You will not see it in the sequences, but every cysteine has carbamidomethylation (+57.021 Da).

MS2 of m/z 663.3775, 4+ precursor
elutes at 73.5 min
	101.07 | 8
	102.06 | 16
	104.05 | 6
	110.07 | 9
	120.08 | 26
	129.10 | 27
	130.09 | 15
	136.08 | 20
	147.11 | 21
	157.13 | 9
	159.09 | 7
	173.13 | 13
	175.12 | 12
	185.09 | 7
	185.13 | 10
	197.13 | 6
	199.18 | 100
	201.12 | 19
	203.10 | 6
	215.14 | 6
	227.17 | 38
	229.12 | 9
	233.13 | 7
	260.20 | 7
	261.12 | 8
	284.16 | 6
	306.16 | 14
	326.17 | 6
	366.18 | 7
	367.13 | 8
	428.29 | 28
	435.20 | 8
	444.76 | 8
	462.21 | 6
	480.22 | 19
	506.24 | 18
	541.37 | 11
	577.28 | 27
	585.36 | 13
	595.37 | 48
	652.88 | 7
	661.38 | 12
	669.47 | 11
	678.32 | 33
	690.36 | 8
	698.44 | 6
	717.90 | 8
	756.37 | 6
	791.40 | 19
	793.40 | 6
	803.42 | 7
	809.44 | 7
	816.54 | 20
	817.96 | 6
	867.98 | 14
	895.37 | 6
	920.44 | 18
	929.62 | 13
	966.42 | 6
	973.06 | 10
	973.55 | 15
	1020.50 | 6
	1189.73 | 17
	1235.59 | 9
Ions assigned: 102.06 [imm(E)]; 110.07 [imm(H)]; 120.08 [imm(F)]; 129.10 [y1-H2O]; 130.09 [y1-NH3]; 136.08 [imm(Y)]; 147.11 [y1]; 157.13 [int. AL-CO]; 173.13 [int. TV-CO]; 185.09 [int. TT-H2O]; 185.13 [int. AL]; 197.13 [int. LT-H2O]; 199.18 [a2]; 201.12 [int. TV]; 203.10 [int. TT]; 215.14 [int. LT]; 227.17 [b2]; 229.12 [int. LN(deam)]; 233.13 [int. PY-CO]; 260.20 [y2]; 261.12 [int. PY]; 366.18 [int. LN(deam)H]; 367.13 [int. N(deam)HN]; 428.29 [y4]; 480.22 [int. LN(deam)HN]; 541.37 [y5]; 595.37 [y10^2+]; 652.88 [y11^2+]; 669.47 [y6]; 816.54 [y7]; 867.98 [y15^2+]; 929.62 [y8]; 973.06 [y17^2+]; 1189.73 [y10]
Rank 1: LILN(deam)HNPLTTVEDPYLFKLPALK [50%] or LILNHN(deam)PLTTVEDPYLFKLPALK [45%]
Neutral mass: 2649.481 Da

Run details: Sample organism: Homo sapiens. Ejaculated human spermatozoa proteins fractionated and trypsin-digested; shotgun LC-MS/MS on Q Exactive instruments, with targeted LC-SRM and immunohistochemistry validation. Cleavage enzyme: trypsin. The spectra were recorded with HCD fragmentation.